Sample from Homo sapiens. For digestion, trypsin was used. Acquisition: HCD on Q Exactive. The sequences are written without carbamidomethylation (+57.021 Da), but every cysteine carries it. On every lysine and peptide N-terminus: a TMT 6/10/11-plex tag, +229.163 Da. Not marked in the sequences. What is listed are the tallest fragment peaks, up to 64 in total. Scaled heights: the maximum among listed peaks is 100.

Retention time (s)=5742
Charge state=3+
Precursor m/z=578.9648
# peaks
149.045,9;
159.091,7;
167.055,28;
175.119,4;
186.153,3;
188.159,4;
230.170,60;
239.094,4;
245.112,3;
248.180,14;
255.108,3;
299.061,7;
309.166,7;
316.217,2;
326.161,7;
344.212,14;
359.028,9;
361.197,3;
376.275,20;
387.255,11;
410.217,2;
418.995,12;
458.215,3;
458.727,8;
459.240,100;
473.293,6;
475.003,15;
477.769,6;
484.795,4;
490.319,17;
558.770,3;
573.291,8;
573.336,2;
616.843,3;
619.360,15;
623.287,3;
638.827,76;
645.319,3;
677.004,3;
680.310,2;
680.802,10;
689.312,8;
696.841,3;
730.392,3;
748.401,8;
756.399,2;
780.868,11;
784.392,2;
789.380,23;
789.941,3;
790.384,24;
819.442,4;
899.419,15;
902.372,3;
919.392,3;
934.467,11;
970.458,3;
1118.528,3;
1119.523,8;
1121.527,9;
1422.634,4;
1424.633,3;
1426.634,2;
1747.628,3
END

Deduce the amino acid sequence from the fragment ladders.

At charge 3+, a precursor m/z of 578.9648 gives a neutral mass of 1733.873 Da.

y fragments, read from the C-terminus, starting with one water and one proton (19.018):
y1 376.275: +357.257 = K(+229.16)
y2 490.319: +114.044 = N
y3 619.360: +129.041 = E
y4 748.401: +129.041 = E
y5 819.442: +71.041 = A
y6 934.467: +115.025 = D
Difference between MH+ and the last y ion: 800.41 = an unassigned stretch

b ions: N-terminus first, starting mass one proton (1.007):
b1 344.212: +343.205 = N with the terminal +229.16
b2 459.240: +115.028 = D
b3 645.319: +186.079 = W

Joining the ladders at b 645.319 and y 934.467: 156.10 = R

Matched to NDWRDAEENK, 1733.874 Da calc.

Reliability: 99%
Interpreted peaks: 376.275 = y1; 490.319 = y2; 619.360 = y3; 748.401 = y4; 819.442 = y5; 934.467 = y6; 638.827 = y8^2; 344.212 = b1; 459.240 = b2; 645.319 = b3; 458.727 = b5^2; 558.770 = b7^2; 623.287 = b8^2; 680.310 = b9^2; 473.293 = y2-17; 730.392 = y4-18; 784.392 = b4-17; 899.419 = b5-17; 970.458 = b6-17; 316.217 = a1; 573.291 = prec-17^3; 458.215 = internal DWR; 159.091 = immonium W; 230.170 = cleaved tag